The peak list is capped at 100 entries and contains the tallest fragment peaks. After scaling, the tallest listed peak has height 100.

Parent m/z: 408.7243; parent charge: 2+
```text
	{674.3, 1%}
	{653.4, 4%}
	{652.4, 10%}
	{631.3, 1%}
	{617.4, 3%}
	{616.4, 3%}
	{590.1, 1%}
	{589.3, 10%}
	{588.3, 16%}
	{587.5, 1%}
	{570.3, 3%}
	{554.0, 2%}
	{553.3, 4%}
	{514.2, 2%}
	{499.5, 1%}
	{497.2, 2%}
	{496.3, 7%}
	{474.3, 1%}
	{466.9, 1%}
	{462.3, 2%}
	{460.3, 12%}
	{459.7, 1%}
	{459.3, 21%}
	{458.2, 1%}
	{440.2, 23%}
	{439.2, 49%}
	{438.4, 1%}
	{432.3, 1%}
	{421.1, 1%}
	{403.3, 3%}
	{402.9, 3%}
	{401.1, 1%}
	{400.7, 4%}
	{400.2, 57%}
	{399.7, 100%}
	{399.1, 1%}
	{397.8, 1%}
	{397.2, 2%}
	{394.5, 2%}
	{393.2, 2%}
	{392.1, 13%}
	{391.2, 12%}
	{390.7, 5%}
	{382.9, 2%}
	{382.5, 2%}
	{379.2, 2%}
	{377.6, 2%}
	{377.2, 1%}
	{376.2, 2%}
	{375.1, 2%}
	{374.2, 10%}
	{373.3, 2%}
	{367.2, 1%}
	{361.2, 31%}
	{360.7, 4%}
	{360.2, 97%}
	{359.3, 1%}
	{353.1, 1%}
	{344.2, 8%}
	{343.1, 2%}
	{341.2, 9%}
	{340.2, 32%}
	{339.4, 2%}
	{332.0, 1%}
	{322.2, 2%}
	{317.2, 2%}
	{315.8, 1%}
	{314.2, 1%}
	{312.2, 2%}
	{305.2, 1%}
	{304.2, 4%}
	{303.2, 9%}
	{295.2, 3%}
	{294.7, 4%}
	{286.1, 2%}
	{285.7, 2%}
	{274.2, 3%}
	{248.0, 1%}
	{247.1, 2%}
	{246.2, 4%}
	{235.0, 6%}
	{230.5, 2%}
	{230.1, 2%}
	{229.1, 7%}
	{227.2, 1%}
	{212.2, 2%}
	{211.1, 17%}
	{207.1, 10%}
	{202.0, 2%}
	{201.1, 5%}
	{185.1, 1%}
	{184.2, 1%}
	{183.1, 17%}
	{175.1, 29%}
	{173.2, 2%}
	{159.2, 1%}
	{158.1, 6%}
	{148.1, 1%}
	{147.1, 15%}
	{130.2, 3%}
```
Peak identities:
  147.1 y1 +K
  246.2 y2 +V
  303.2 y3 +G
  360.2 y4 +G
  459.3 y5 +V
  588.3 y6 +E
  294.7 y6++
  344.2 y7++ +V
  130.2 y1-NH3
  570.3 y6-H2O
  211.1 b2-H2O
  340.2 b3-H2O
  439.2 b4-H2O
  496.3 b5-H2O
  553.3 b6-H2O
  652.4 b7-H2O
  201.1 a2
  399.7 prec-H2O++
  497.2 b5-H2O isotope
  653.4 b7-H2O isotope
Proposed peptides: {"EVEVGGVK": "99%"}
Mods: none
Theoretical neutral mass: 815.4389 Da
Mass error: -5.9 ppm
Explained intensity: 52%
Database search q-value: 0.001
Species: Prymnesium parvum
Measured neutral mass: 815.434 Da

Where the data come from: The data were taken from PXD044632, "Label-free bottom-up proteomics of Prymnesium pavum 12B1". Species sampled: Prymnesium parvum. The sample: strain: 12B1; material: lyophilized cell pellet; extract: tryptic peptides (urea/SDS lysate). Digested with trypsin. The peptide ions were fragmented by CID; the mass spectrometer was Orbitrap Fusion. Fragment tolerance: 0.5 m/z.